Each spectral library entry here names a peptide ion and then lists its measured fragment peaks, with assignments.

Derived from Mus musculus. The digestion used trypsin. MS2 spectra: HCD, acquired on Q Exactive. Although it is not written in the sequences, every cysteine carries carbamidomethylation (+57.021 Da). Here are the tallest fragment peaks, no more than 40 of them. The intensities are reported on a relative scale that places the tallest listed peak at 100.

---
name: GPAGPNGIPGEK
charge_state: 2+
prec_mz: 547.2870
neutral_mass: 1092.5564
peaks:
- {peak_mz: 130.086, ab: 6, ann: "y1-NH3"}
- {peak_mz: 136.075, ab: 4}
- {peak_mz: 141.102, ab: 4}
- {peak_mz: 147.113, ab: 8, ann: "y1"}
- {peak_mz: 155.082, ab: 42, ann: "b2"}
- {peak_mz: 175.119, ab: 6}
- {peak_mz: 198.124, ab: 4, ann: "a3"}
- {peak_mz: 200.103, ab: 3}
- {peak_mz: 208.108, ab: 9, ann: "b3-H2O"}
- {peak_mz: 212.103, ab: 9, ann: "int. PN"}
- {peak_mz: 226.119, ab: 18, ann: "b3"}
- {peak_mz: 255.144, ab: 5, ann: "a4"}
- {peak_mz: 258.146, ab: 4, ann: "y2-H2O"}
- {peak_mz: 269.123, ab: 4, ann: "int. GPN"}
- {peak_mz: 276.154, ab: 3, ann: "y2"}
- {peak_mz: 283.140, ab: 14, ann: "b4"}
- {peak_mz: 284.123, ab: 9, ann: "int. PGE"}
- {peak_mz: 333.178, ab: 6, ann: "y3"}
- {peak_mz: 412.223, ab: 6, ann: "y4-H2O"}
- {peak_mz: 422.216, ab: 6}
- {peak_mz: 430.230, ab: 100, ann: "y4"}
- {peak_mz: 477.212, ab: 5, ann: "b6-NH3"}
- {peak_mz: 482.274, ab: 3}
- {peak_mz: 499.255, ab: 7}
- {peak_mz: 518.776, ab: 4, ann: "y11++"}
- {peak_mz: 534.232, ab: 4, ann: "b7-NH3"}
- {peak_mz: 543.316, ab: 3, ann: "y5"}
- {peak_mz: 600.336, ab: 6, ann: "y6"}
- {peak_mz: 629.306, ab: 4}
- {peak_mz: 646.338, ab: 4, ann: "b8-H2O"}
- {peak_mz: 647.320, ab: 5, ann: "b8-NH3"}
- {peak_mz: 664.343, ab: 3, ann: "b8"}
- {peak_mz: 714.373, ab: 7, ann: "y7"}
- {peak_mz: 811.434, ab: 21, ann: "y8"}
- {peak_mz: 843.429, ab: 3}
- {peak_mz: 868.455, ab: 27, ann: "y9"}
- {peak_mz: 894.438, ab: 6}
- {peak_mz: 900.451, ab: 6}
- {peak_mz: 939.492, ab: 17, ann: "y10"}
- {peak_mz: 997.513, ab: 5}
Posterior probability: 99%

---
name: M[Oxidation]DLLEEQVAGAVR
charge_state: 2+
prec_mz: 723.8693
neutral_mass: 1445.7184
peaks:
- {peak_mz: 136.074, ab: 4}
- {peak_mz: 138.213, ab: 3}
- {peak_mz: 175.118, ab: 11, ann: "y1"}
- {peak_mz: 199.071, ab: 7, ann: "b2-CH4SO"}
- {peak_mz: 199.180, ab: 3}
- {peak_mz: 217.064, ab: 4}
- {peak_mz: 235.075, ab: 3, ann: "a2"}
- {peak_mz: 245.060, ab: 4, ann: "b2-H2O"}
- {peak_mz: 263.070, ab: 48, ann: "b2"}
- {peak_mz: 274.187, ab: 5, ann: "y2"}
- {peak_mz: 284.123, ab: 4}
- {peak_mz: 294.145, ab: 3}
- {peak_mz: 300.172, ab: 4}
- {peak_mz: 310.178, ab: 4}
- {peak_mz: 312.156, ab: 12, ann: "b3-CH4SO"}
- {peak_mz: 345.225, ab: 4, ann: "y3"}
- {peak_mz: 348.159, ab: 12, ann: "a3"}
- {peak_mz: 358.142, ab: 6, ann: "b3-H2O"}
- {peak_mz: 363.523, ab: 3}
- {peak_mz: 376.154, ab: 96, ann: "b3"}
- {peak_mz: 402.245, ab: 17, ann: "y4"}
- {peak_mz: 443.232, ab: 4}
- {peak_mz: 461.246, ab: 4, ann: "a4"}
- {peak_mz: 473.283, ab: 28, ann: "y5"}
- {peak_mz: 489.239, ab: 9, ann: "b4"}
- {peak_mz: 519.220, ab: 5}
- {peak_mz: 572.352, ab: 23, ann: "y6"}
- {peak_mz: 590.295, ab: 3}
- {peak_mz: 700.410, ab: 24, ann: "y7"}
- {peak_mz: 707.287, ab: 3}
- {peak_mz: 829.454, ab: 46, ann: "y8"}
- {peak_mz: 940.488, ab: 6, ann: "y9-H2O"}
- {peak_mz: 958.495, ab: 100, ann: "y9"}
- {peak_mz: 1054.526, ab: 3}
- {peak_mz: 1071.581, ab: 66, ann: "y10"}
- {peak_mz: 1184.667, ab: 13, ann: "y11"}
- {peak_mz: 1196.362, ab: 3}
- {peak_mz: 1260.998, ab: 3}
- {peak_mz: 1299.703, ab: 8}
- {peak_mz: 1432.120, ab: 4}
Posterior probability: 99%